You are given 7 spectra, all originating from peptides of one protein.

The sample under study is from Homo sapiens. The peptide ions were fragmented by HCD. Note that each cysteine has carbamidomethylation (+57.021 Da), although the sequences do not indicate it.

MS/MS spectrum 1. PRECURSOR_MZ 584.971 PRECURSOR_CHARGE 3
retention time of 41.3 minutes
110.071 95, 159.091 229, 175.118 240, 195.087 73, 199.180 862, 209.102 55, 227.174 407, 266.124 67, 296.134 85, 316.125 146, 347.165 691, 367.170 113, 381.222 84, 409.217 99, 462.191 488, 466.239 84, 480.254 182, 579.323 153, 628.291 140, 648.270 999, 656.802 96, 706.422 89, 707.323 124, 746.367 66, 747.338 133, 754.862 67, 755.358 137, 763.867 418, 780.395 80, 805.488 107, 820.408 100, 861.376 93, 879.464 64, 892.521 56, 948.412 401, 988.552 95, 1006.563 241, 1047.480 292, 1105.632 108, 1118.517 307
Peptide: LLLTGHAVSNVWDGDR (prob. 99%)
Interpreted peaks: y1 +R 175.118; y3 +GD 347.165; y4 +D 462.191; y5 +W 648.270; y6 +V 747.338; y7 +N 861.376; y8 +S 948.412; y9 +V 1047.480; y10 +A 1118.517; y11 2+ +H 628.291; y12 2+ +G 656.802; y13 2+ +T 707.323; y14 2+ +L 763.867; y15 2+ +L 820.408; b2 +LL 227.174; b7 706.422; b8 +V 805.488; b9 +S 892.521; b10 +N 1006.563; b11 +V 1105.632; y5-NH3 2+ 316.125; y14-H2O 2+ 754.862; y14-NH3 2+ 755.358; b10-H2O 988.552; a2 199.180; int. GH 195.087; int. HA 209.102; int. GHA 266.124; int. TGH 296.134; int. TGHA 367.170; int. LTGH 409.217; imm. H 110.071; imm. W 159.091

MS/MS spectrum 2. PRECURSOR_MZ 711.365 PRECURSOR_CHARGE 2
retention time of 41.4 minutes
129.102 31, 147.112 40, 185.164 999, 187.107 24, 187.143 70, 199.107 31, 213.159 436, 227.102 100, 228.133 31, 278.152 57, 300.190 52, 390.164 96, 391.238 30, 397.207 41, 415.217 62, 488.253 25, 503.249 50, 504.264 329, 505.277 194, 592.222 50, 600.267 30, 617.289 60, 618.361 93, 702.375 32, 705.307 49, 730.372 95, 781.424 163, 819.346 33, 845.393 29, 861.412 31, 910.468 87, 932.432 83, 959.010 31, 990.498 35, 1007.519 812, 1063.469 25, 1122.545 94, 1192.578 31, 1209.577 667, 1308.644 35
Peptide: LVSDPEYINLMK (prob. 90%)
Interpreted peaks: y1 +K 147.112; y2 +M 278.152; y3 +L 391.238; y4 +N 505.277; y5 +I 618.361; y6 +Y 781.424; y7 +E 910.468; y8 +P 1007.519; y8 2+ 504.264; y9 +D 1122.545; y10 +S 1209.577; y11 +V 1308.644; b2 +LV 213.159; b3 +S 300.190; b4 +D 415.217; y1-H2O 129.102; y4-NH3 488.253; y8-NH3 990.498; b4-H2O 397.207; a2 185.164; int. VS 187.107; int. PE-CO 199.107; int. PE 227.102; int. IN 228.133; int. PEY 390.164; int. PEYI 503.249; int. PEYIN 617.289; int. PEYINL 730.372

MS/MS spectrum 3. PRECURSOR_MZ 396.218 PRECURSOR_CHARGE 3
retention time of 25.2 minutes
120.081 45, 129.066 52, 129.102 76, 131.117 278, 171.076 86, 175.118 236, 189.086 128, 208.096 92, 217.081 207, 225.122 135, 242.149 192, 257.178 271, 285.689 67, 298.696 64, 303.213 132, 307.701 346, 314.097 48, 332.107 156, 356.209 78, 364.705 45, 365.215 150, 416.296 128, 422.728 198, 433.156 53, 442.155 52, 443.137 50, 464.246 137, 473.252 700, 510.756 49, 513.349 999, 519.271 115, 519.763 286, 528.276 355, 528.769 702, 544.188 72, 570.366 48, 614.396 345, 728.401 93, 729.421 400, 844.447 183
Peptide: LQTDDTPIKR (prob. 99%)
Interpreted peaks: y1 +R 175.118; y2 +K 303.213; y3 +I 416.296; y4 +P 513.349; y4 2+ 257.178; y5 +T 614.396; y5 2+ 307.701; y6 +D 729.421; y6 2+ 365.215; y7 +D 844.447; y7 2+ 422.728; y8 2+ +T 473.252; b2 +LQ 242.149; y5-H2O 2+ 298.696; y6-H2O 2+ 356.209; y8-H2O 2+ 464.246; y9-H2O 2+ 528.276; y9-NH3 2+ 528.769; b2-NH3 225.122; int. TD-CO 189.086; int. TD 217.081; int. TDD-H2O 314.097; int. TDD 332.107; int. TDDT 433.156

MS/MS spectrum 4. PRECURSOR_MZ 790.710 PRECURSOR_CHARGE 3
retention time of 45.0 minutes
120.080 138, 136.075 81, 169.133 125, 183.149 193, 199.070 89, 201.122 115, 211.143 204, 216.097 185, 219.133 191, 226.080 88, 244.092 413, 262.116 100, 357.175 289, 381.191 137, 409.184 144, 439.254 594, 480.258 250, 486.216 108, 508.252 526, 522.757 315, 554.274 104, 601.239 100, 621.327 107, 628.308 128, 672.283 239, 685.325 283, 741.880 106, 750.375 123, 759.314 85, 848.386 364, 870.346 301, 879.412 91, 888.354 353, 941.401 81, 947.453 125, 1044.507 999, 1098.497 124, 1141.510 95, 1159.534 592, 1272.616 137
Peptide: NEIEDASEPLIDPVYGHGSQSL (prob. 90%)
Interpreted peaks: y2 +SL 219.133; y6 628.308; y7 +G 685.325; y8 +Y 848.386; y9 +V 947.453; y10 +P 1044.507; y10 2+ 522.757; y11 +D 1159.534; y12 +I 1272.616; y14 2+ +PL 741.880; b2 +NE 244.092; b3 +I 357.175; b4 +E 486.216; b5 +D 601.239; b6 +A 672.283; b7 +S 759.314; b8 +E 888.354; b10 +PL 1098.497; y2-H2O 201.122; b2-H2O 226.080; b8-H2O 870.346; a2 216.097; int. PL-CO 183.149; int. PL 211.143; int. PLID 439.254; imm. Y 136.075

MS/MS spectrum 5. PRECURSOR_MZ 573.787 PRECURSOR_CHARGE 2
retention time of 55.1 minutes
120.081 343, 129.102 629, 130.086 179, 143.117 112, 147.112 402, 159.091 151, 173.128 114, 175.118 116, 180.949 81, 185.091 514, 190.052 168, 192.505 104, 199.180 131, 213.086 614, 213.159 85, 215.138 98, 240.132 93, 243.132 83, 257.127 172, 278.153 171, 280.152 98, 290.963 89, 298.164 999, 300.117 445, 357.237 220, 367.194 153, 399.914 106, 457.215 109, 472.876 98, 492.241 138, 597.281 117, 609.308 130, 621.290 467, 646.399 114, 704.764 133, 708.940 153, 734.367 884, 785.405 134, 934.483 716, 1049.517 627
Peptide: PDSLLEDVMK (prob. 99%)
Interpreted peaks: y1 +K 147.112; y2 +M 278.153; y4 +DV 492.241; y5 +E 621.290; y6 +L 734.367; y8 +SL 934.483; y9 +D 1049.517; b2 +PD 213.086; b3 +S 300.117; y1-H2O 129.102; y1-NH3 130.086; a2 185.091; int. LE-CO 215.138; int. LE 243.132

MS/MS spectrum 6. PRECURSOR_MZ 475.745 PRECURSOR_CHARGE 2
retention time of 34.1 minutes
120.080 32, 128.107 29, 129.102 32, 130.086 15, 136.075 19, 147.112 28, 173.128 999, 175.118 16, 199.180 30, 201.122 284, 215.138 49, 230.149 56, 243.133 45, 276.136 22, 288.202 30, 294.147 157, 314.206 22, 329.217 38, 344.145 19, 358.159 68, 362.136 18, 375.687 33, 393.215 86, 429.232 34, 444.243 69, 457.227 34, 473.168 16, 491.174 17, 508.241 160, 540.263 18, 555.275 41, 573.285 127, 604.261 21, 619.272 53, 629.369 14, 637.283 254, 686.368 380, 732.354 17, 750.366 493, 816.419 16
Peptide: SLLEDVM(+15.99)K (prob. 99%)
Interpreted peaks: y1 +K 147.112; y2 +M(+15.99) 294.147; y3 +V 393.215; y4 +D 508.241; y5 +E 637.283; y6 +L 750.366; y6 2+ 375.687; b2 +SL 201.122; b3 +L 314.206; y1-H2O 129.102; y1-NH3 130.086; y2-CH4SO 230.149; y2-H2O 276.136; y3-CH4SO 329.217; y4-CH4SO 444.243; y5-CH4SO 573.285; y5-H2O 619.272; y6-CH4SO 686.368; y6-H2O 732.354; b5-H2O 540.263; a2 173.128; int. LE-CO 215.138; int. LE 243.133; int. EDV 344.145; int. LED 358.159; int. DVM(+15.99) 362.136; int. LEDV 457.227

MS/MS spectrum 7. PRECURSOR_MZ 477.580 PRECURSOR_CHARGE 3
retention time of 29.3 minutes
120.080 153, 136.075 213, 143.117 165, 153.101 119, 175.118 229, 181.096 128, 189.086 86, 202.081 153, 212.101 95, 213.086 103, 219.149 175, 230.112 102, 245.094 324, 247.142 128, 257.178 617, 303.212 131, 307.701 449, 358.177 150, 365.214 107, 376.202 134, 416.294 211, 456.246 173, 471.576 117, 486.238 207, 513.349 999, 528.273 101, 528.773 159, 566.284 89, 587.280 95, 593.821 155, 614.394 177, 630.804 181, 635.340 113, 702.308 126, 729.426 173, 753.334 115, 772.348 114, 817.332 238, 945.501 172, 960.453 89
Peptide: PM(+15.99)LQTDDTPIKR (prob. 99%)
Interpreted peaks: y1 +R 175.118; y2 +K 303.212; y3 +I 416.294; y4 +P 513.349; y4 2+ 257.178; y5 +T 614.394; y5 2+ 307.701; y6 +D 729.426; y6 2+ 365.214; y8 +TD 945.501; y10 2+ +LQ 593.821; b2 +PM(+15.99) 245.094; b3 +L 358.177; b4 +Q 486.238; b5 +T 587.280; b6 +D 702.308; b7 +D 817.332; y9-H2O 2+ 528.273; y9-NH3 2+ 528.773; b2-CH4SO 181.096; b7-CH4SO 753.334; p-CH4SO 3+ 456.246; p-H2O 3+ 471.576; int. QT-H2O 212.101; int. QT 230.112

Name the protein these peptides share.
Ubiquitin carboxyl-terminal hydrolase MINDY-3 (MINDY3, Q9H8M7).

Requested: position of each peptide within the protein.
NEIEDASEPLIDPVYGHGSQSL (199-220), LLLTGHAVSNVWDGDR (223-238), PDSLLEDVMK (324-333), SLLEDVMK (326-333), LVSDPEYINLMK (337-348), PMLQTDDTPIKR (412-423), LQTDDTPIKR (414-423).

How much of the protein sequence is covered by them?
Out of 445 residues, 72; that is 16%.